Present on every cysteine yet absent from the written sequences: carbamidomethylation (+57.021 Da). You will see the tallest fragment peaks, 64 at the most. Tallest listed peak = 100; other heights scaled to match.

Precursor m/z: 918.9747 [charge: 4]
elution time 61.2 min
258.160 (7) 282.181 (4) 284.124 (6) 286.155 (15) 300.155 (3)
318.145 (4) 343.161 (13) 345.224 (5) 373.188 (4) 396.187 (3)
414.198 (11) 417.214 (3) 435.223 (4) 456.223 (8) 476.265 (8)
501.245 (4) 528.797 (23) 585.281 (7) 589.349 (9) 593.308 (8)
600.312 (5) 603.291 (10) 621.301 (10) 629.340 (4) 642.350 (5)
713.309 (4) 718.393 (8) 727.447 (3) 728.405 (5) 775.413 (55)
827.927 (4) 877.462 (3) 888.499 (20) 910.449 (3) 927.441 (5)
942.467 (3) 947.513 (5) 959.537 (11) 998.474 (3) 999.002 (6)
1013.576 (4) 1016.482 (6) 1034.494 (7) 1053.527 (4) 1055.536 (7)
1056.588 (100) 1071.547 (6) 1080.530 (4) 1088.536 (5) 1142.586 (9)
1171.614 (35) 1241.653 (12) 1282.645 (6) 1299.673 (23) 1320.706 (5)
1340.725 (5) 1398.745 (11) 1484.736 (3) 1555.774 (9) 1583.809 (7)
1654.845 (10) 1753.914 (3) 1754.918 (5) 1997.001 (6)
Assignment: VWSTFPSTQPSDTLKPFNAAVVQDPALGEIMVAR
How sure: favoured, 65%
Not ruled out: VWSTFPSTQPSDTLKPFNAAVVQDPAIGEIMVAR (outside chance, 35%)
The I/L forms fit the peaks equally well.
Precursor neutral mass: 3671.870 Da
Explained peaks (first sequence): y10 at 1056.588, y7 at 775.413, y11 at 1171.614, y12 at 1299.673, y10^2+ at 528.797, y8 at 888.499, b2 at 286.155, VQD internal at 343.161, PSTQ internal at 414.198, y13 at 1398.745, y9 at 959.537, b5 at 621.301, b5-H2O at 603.291, y5 at 589.349, y4 at 476.265, b4-H2O at 456.223, y6 at 718.393, a5 at 593.308, b9 at 1034.494, a2 at 258.160, DPA internal at 284.124, y12-NH3 at 1282.645, b9-H2O at 1016.482, y17 isotope at 1754.918, b20^2+ at 1088.536, PFNAAV internal at 600.312, y3 at 345.224, PSDTLK internal at 642.350, PFNAA internal at 501.245, PAL internal at 282.181, b3 at 373.188, y17 at 1753.914, y17^2+ at 877.462, LGE internal at 300.155

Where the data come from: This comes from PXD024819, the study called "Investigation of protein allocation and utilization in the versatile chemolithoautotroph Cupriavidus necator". Material from Cupriavidus necator H16 was analysed. The digesting enzyme was trypsin. Fragmentation was carried out by HCD, with Q Exactive HF as the instrument.